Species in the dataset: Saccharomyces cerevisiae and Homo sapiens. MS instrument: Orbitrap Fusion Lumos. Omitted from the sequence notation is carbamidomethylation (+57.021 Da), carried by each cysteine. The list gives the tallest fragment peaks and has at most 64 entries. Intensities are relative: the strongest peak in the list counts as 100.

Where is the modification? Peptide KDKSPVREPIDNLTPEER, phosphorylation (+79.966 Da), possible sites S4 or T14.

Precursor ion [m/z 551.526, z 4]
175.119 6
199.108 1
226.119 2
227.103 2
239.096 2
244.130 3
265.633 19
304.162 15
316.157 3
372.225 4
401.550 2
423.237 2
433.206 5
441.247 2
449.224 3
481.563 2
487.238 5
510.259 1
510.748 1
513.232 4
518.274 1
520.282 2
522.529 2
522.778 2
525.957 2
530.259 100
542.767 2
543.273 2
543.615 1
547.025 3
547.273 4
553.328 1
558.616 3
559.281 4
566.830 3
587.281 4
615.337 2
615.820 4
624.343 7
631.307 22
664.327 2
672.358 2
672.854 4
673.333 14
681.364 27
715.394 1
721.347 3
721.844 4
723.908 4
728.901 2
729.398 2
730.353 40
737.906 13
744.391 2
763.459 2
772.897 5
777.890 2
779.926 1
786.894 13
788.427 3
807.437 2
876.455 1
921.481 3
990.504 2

It is on S4, making the peptide KDKS[+79.9663]PVREPIDNLTPEER. ion(s): y5+ at 631.307, b11++ at 673.333 and b12++ at 730.353 | fits: S4 | does not fit: T14.

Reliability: almost certain, 99%
Ions assigned:
| m/z | ion |
|---|---|
| 175.12 | y1+ |
| 199.11 | internal TP |
| 226.12 | b2-H2O+ |
| 227.10 | b2-NH3+ |
| 244.13 | b2+ |
| 265.63 | y4++ |
| 304.16 | y2+ |
| 316.16 | y5++ |
| 372.23 | b3+ |
| 433.21 | y3+ |
| 441.25 | b4-H3PO4+ |
| 449.22 | b11+++ |
| 487.24 | y8++ |
| 510.75 | b8++ |
| 513.23 | y4-NH3+ |
| 530.26 | y4+ |
| 547.03 | precursor-H2O++++ |
| 547.27 | precursor-NH3++++ |
| 558.62 | b14+++ |
| 559.28 | b9++ |
| 566.83 | b10-H3PO4++ |
| 615.82 | b10++ |
| 624.34 | b11-H3PO4++ |
| 631.31 | y5+ |
| 664.33 | b11-H2O++ |
| 673.33 | b11++ |
| 681.36 | b12-H3PO4++ |
| 721.35 | b12-H2O++ |
| 721.84 | b12-NH3++ |
| 730.35 | b12++ |
| 737.91 | b13-H3PO4++ |
| 744.39 | y6+ |
| 777.89 | b13-H2O++ |
| 786.89 | b13++ |
| 788.43 | b14-H3PO4++ |